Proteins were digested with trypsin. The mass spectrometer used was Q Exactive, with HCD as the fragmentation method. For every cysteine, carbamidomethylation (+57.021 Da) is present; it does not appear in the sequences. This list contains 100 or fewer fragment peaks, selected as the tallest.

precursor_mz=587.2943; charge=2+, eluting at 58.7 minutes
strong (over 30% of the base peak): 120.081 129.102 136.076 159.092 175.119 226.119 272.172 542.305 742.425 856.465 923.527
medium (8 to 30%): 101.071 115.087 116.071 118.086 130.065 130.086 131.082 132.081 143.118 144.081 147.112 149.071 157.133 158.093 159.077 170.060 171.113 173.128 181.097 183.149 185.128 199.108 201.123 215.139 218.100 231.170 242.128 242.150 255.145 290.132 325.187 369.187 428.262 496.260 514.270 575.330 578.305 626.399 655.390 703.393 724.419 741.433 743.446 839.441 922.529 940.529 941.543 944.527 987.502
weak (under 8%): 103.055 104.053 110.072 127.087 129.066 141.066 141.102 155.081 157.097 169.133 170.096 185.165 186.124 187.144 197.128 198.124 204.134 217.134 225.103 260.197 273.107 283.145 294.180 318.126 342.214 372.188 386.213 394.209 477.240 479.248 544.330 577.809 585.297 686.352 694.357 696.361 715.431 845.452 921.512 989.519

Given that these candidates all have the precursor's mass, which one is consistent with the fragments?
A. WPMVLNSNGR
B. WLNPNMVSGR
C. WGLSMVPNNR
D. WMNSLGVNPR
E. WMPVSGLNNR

Candidate D.

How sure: 0.99
Fragment assignments: 104.053 (imm(M)), 158.093 (y1-NH3), 159.092 (imm(W)), 175.119 (y1), 255.145 (y2-NH3), 272.172 (y2), 290.132 (a2), 318.126 (b2), 369.187 (y3-NH3), 372.188 (internal-NSLG), 386.213 (y3), 542.305 (y5), 655.390 (y6), 742.425 (y7), 839.441 (y8-NH3), 856.465 (y8), 987.502 (y9)